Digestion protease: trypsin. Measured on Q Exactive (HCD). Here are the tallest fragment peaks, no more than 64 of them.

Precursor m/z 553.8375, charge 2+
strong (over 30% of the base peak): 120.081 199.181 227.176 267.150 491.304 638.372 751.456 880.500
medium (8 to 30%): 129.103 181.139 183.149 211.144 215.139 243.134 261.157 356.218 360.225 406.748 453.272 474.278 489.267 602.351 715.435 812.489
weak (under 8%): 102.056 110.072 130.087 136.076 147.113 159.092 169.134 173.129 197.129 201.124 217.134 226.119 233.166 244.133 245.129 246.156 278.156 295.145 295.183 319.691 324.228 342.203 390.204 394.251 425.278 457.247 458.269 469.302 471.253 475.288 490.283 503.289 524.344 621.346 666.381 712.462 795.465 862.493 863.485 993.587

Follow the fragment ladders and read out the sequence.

The uncharged mass of the precursor at m/z 553.8375 (2+) is 1105.660 Da.

Reading from the C-terminal end, the y series starts at water plus a proton (19.018):
y1 181.139: +162.121 = R(+6.02)
y2 295.183: +114.044 = N
y3 394.251: +99.068 = V
y4 491.304: +97.053 = P
y5 638.372: +147.068 = F
y6 751.456: +113.084 = L/I
y7 880.500: +129.044 = E
y8 993.587: +113.087 = L/I
Beyond the last y ion, up to the whole peptide (MH+): 113.08 = L/I

b series | from N-terminus | start H+ (1.007):
b2 227.176: +226.169 = a gap consistent with L/I + L/I
b3 356.218: +129.042 = E
b4 469.302: +113.084 = L/I
b? 812.489: +343.187 = a gap that this step does not resolve
Difference between MH+ less water and the last b ion: 276.17 = a gap that this step does not resolve

Match = LLELFPVNR(+6.02), mass (calc.) = 1105.659 Da. Telling L from I takes more than these masses.

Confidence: firm
Identified fragments: 181.139: y1, 295.183: y2, 394.251: y3, 491.304: y4, 246.156: y4 2+, 638.372: y5, 319.691: y5 2+, 751.456: y6, 880.500: y7, 993.587: y8, 227.176: b2, 356.218: b3, 469.302: b4, 812.489: b7, 278.156: y2-NH3, 474.278: y4-NH3, 621.346: y5-NH3, 862.493: y7-H2O, 199.181: a2, 169.134: internal PV-CO, 197.129: internal PV, 215.139: internal LE-CO, 217.134: internal FP-CO, 243.134: internal LE, 245.129: internal FP, 390.204: internal ELF, 503.289: internal LELF, 102.056: immonium E, 120.081: immonium F